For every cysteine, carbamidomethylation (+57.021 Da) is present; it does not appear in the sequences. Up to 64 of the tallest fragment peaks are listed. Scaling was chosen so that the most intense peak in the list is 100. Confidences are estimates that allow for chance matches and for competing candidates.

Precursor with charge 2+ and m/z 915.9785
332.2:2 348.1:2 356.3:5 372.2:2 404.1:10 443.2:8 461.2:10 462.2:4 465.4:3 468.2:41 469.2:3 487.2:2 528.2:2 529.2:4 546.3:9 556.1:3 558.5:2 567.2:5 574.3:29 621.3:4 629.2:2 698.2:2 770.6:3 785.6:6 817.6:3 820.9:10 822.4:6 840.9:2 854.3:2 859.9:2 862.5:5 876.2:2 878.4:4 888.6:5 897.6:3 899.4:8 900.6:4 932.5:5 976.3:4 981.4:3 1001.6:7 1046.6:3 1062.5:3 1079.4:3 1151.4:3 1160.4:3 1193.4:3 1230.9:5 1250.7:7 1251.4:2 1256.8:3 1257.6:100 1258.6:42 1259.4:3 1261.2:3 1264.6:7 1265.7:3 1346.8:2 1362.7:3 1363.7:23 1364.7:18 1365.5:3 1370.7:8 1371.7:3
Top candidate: FALEIPVEFSMVPM(ox)AK(+6) - 65%; or FALEIPVEFSMVP(ox)MAK(+6) - 30%
The peaks do not settle the modification site.
Protein: Murinoglobulin-1 (Mug1, P28665); Protein positions: 516-531; Precursor neutral mass: 1829.942 Da
Peak labels (top candidate):
mz,ion
332.2,b3+
443.2,b4-H2O+
461.2,b4+
462.2,b4+ iso1
468.2,y4+
469.2,y4+ iso1
546.3,a5+
567.2,y5+
574.3,b5+
629.2,y11++
899.4,b8+
900.6,b8+ iso1
932.5,y8+
1046.6,b9+
1257.6,y11+
1258.6,y11+ iso1
1264.6,b11+
1265.7,b11+ iso1
1363.7,b12+
1364.7,b12+ iso1
1370.7,y12+
1371.7,y12+ iso1

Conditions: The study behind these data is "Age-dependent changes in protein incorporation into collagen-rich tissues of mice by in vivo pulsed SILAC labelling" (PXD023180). This one is from Mus musculus. Recorded for this sample: treatment: pulsed SILAC heavy lysine diet. Digestion: trypsin. The method of fragmentation was CID. Fragment tolerance: 0.5 m/z.